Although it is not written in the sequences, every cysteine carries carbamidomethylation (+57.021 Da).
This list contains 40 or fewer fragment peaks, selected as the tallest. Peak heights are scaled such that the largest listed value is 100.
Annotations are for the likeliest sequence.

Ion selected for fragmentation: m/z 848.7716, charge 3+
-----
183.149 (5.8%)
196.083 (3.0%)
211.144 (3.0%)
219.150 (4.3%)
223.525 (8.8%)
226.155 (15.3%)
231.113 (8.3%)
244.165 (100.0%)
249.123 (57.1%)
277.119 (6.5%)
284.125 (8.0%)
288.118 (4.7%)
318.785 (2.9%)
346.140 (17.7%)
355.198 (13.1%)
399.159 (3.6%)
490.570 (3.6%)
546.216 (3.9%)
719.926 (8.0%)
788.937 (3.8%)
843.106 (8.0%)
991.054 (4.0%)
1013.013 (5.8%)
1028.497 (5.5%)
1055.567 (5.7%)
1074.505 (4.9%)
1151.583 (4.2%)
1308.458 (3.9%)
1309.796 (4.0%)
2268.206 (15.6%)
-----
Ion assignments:
mz,ion
226.155,y2-H2O
244.165,y2
249.123,a2
277.119,b2
346.140,b3-H2O
355.198,y3-H2O
546.216,b5-H2O
719.926,y12(2+)
843.106,precursor-NH3(3+)
991.054,y16(2+)
1028.497,b17-NH3(2+)
1055.567,y17(2+)
2268.206,y19
Candidate sequences: {"EFSAEEYIHQVLERIEVVEPK": 0.90}
PTMs: none | Chemical formula: C115H178N28O37 | Calculated monoisotopic mass: 2543.2908 Da | Share of listed intensity explained: 76% | Cleavages seen: 5 of 20 | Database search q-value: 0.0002 | Species: Nitrososphaera viennensis | Order not shown by the fragments: E1-F2, S3-A4, E6-H9, Q10-E19, P20-K21

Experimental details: Sample species: Nitrososphaera viennensis EN76. Experimental condition: strain: EN76; material: cells; treatment: copper limitation (TETA chelator); time: 13 days; extract: TRIzol protein extract. Proteolysis was carried out with trypsin. The mass spectrometer used for acquisition was Q Exactive Plus. Multiply charged fragments may be listed at their singly charged m/z, since the data were charge-deconvoluted.